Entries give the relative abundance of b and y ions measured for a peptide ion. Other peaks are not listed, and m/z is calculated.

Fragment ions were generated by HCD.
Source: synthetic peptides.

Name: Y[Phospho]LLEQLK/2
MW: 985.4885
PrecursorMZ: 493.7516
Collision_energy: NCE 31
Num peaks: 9
147.113 12 y1
260.197 15 y2
357.121 23 b2
372.237 2 y6(2+)
388.255 13 y3
470.205 4 b3
517.298 40 y4
630.382 100 y5
743.466 14 y6

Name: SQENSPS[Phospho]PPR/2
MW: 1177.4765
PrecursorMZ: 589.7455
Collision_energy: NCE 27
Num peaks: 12
175.119 39 y1
216.098 100 b2
345.140 29 b3
369.224 55 y3
459.183 14 b4
482.200 12 y8(2+)
536.223 11 y4
546.215 47 b5
633.276 72 y5
720.308 37 y6
834.351 67 y7
963.393 84 y8

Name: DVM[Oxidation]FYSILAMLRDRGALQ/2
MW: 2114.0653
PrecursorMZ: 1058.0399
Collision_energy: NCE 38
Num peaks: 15
147.076 48 y1
215.103 80 b2
260.160 21 y2
362.138 70 b3
509.206 12 b4
544.320 100 y5
565.809 11 y10(2+)
622.351 25 y11(2+)
659.347 25 y6
678.893 34 y12(2+)
722.409 12 y13(2+)
803.940 16 y14(2+)
877.475 48 y15(2+)
1000.526 18 y17(2+)
1130.610 11 y10

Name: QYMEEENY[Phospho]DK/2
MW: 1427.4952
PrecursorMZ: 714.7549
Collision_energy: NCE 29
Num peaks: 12
147.113 22 y1
262.140 13 y2
292.129 27 b2
423.170 9 b3
505.169 28 y3
569.194 11 y8(2+)
619.212 42 y4
748.255 37 y5
877.298 64 y6
1006.340 61 y7
1137.381 100 y8
1300.444 12 y9

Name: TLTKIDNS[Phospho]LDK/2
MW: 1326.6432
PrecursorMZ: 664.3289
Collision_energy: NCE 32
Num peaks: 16
147.113 39 y1
215.139 100 b2
262.140 49 y2
316.187 23 b3
375.224 11 y3
506.739 8 y8(2+)
557.263 28 y9(2+)
557.366 26 b5
613.805 5 y10(2+)
656.265 14 y5
672.393 18 b6
771.292 25 y6
884.376 50 y7
1012.471 16 y8
1113.519 26 y9
1181.545 6 b10

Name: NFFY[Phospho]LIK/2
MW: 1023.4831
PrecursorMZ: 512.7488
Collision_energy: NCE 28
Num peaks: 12
147.113 16 y1
260.197 7 y2
262.119 12 b2
373.281 7 y3
382.193 3 y5(2+)
409.187 4 b3
455.727 11 y6(2+)
616.311 47 y4
652.217 2 b4
763.379 100 y5
765.301 1 b5
910.447 9 y6

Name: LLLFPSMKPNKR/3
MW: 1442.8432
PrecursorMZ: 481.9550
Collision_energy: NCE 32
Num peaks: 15
175.119 9 y1
227.175 26 b2
340.259 3 b3
387.226 2 y6(2+)
430.742 8 y7(2+)
479.269 100 y8(2+)
514.310 21 y4
552.803 27 y9(2+)
609.345 16 y10(2+)
642.405 7 y5
665.887 6 y11(2+)
773.445 5 y6
860.477 10 y7
957.530 23 y8
1104.598 1 y9

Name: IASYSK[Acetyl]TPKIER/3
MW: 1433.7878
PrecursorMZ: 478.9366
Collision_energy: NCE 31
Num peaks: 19
175.119 17 y1
185.128 40 b2
272.160 8 b3
304.162 9 y2
321.700 3 y5(2+)
372.224 5 y6(2+)
417.246 8 y3
457.277 14 y7(2+)
500.793 68 y8(2+)
522.256 2 b5
545.341 5 y4
582.325 41 y9(2+)
625.841 93 y10(2+)
642.393 100 y5
661.359 58 y11(2+)
743.441 58 y6
913.547 20 y7
1000.579 46 y8
1163.642 2 y9

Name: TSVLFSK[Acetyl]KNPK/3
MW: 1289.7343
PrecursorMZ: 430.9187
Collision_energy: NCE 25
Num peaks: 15
147.113 5 y1
189.087 23 b2
244.166 7 y2
288.155 1 b3
358.208 2 y3
372.224 6 y6(2+)
403.226 6 b7(2+)
445.758 30 y7(2+)
486.303 2 y4
502.300 65 y8(2+)
551.835 100 y9(2+)
595.351 88 y10(2+)
656.409 2 y5
743.441 9 y6
890.509 13 y7

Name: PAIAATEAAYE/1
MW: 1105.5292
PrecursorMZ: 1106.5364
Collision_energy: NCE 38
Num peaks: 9
148.060 2 y1
169.097 100 b2
282.181 58 b3
311.124 5 y2
353.218 38 b4
424.255 13 b5
525.303 4 b6
654.346 3 b7
725.383 2 b8

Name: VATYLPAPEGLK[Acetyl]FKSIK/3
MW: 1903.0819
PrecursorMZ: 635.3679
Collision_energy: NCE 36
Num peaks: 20
147.113 11 y1
171.113 23 b2
260.197 4 y2
272.160 10 b3
347.229 11 y3
475.324 6 y4
481.805 4 y8(2+)
546.327 4 y9(2+)
594.853 100 y10(2+)
622.392 12 y5
630.372 15 y11(2+)
678.898 24 y12(2+)
735.440 7 y13(2+)
792.498 10 y6
905.582 2 y7
962.603 22 y8
1091.646 10 y9
1188.699 32 y10
1259.736 6 y11
1356.789 16 y12

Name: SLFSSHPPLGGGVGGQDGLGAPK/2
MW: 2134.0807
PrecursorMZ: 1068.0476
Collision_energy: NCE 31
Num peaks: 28
147.113 10 y1
201.123 8 b2
244.166 91 y2
315.203 5 y3
348.192 6 b3
372.224 20 y4
542.330 27 y6
657.357 9 y7
659.315 41 b6
738.894 60 y17(2+)
807.423 10 y18(2+)
825.897 4 b18(2+)
850.939 7 y19(2+)
894.455 6 y20(2+)
899.458 8 y10
910.950 4 b20(2+)
966.504 7 b9
967.990 7 y21(2+)
1023.526 7 b10
1024.532 4 y22(2+)
1080.547 6 b11
1112.569 6 y13
1169.591 8 y14
1282.675 4 y15
1379.728 25 y16
1476.781 100 y17
1593.766 6 b17
1891.930 25 b21